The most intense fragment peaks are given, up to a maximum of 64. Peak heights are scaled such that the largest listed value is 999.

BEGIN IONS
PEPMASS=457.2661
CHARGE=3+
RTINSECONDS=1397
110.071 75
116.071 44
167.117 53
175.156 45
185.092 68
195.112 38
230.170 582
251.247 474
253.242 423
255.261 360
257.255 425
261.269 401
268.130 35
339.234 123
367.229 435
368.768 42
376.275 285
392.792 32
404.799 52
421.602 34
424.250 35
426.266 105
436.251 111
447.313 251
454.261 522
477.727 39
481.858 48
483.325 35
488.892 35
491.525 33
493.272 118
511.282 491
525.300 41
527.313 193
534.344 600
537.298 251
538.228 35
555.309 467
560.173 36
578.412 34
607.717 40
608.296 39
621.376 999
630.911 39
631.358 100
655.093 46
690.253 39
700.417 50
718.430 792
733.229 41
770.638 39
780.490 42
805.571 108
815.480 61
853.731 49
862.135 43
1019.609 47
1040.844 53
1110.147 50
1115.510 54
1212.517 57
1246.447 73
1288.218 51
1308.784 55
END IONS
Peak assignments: 376.275 y1; 447.313 y2; 534.344 y3; 621.376 y4; 718.430 y5; 815.480 y6; 367.229 b1; 454.261 b2; 555.309 b3; 700.417 y5-H2O; 436.251 b2-H2O; 537.298 b3-H2O; 339.234 a1; 426.266 a2; 527.313 a3; 167.117 int(PP-CO); 185.092 int(PS); 195.112 int(PP); 110.071 H immonium; 230.170 intact tag
Possible sequences: {"(+229.16)-HSTPPSSAK(+229.16)": "99%"}
PTMs: a TMT 6/10/11-plex tag on the N-terminus and a TMT 6/10/11-plex tag on K9; Calculated mass: 1368.7767 Da; Share of listed intensity explained: 58%; Cleavages seen: 8 of 8; Protein: Echinoderm microtubule-associated protein-like 1/2 (MGAL_10B062815, A0A8B6GX62); Location: 128-136; Organism: Mytilus galloprovincialis; Order not shown by the fragments: none

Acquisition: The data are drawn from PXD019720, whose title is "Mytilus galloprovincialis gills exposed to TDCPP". Taxonomy: Mytilus galloprovincialis. The sample: run type: fraction series; material: gills; mixed conditions: control, solvent control (acetone) and TDCPP 10 µg/L at 7 and 28 days; extract: high pH reversed-phase peptide fraction; fraction: fraction 7. Digestion was done with trypsin. The data come from LTQ Orbitrap Elite.